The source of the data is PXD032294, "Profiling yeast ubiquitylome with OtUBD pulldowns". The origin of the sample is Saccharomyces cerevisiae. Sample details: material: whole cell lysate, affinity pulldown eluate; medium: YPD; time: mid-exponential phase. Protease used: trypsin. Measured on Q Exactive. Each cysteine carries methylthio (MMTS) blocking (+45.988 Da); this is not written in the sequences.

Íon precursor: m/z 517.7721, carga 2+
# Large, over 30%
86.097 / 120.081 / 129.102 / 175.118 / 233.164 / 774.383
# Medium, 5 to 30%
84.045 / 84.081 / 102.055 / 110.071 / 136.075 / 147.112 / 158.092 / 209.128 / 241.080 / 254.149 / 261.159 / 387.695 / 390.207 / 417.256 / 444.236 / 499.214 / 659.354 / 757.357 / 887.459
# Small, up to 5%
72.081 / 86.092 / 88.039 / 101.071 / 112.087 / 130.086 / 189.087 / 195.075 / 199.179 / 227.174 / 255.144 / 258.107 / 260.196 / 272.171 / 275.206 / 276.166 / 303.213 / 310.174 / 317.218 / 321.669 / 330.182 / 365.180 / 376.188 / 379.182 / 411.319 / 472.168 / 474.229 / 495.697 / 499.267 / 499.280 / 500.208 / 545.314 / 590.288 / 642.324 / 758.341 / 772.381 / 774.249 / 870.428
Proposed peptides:
1. FLDNQNKR (very strong)
Modifications: none | Molecular formula: C44H71N15O14 | Monoisotopic mass: 1033.5305 Da | Intensity explained: 66% | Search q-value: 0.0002 | Precursor neutral mass: 1033.530 Da | Order not fixed by the main ion series: none
Peak identities: y1 (175.118), y2 (303.213), y3 (417.256), y4 (545.314), y5 (659.354), y5++ (330.182), y6 (774.383), y6++ (387.695), y7 (887.459), y7++ (444.236), b2 (261.159), b3 (376.188), y1-NH3 (158.092), y5-NH3 (642.324), y5-NH3++ (321.669), y6-NH3 (757.357), y6-NH3++ (379.182), a2 (233.164), immonium Q-NH3 (84.045), immonium K-NH3 (84.081), immonium L/I (86.097), immonium D (88.039), immonium Q (101.071), immonium R-NH3 (112.087), immonium F (120.081)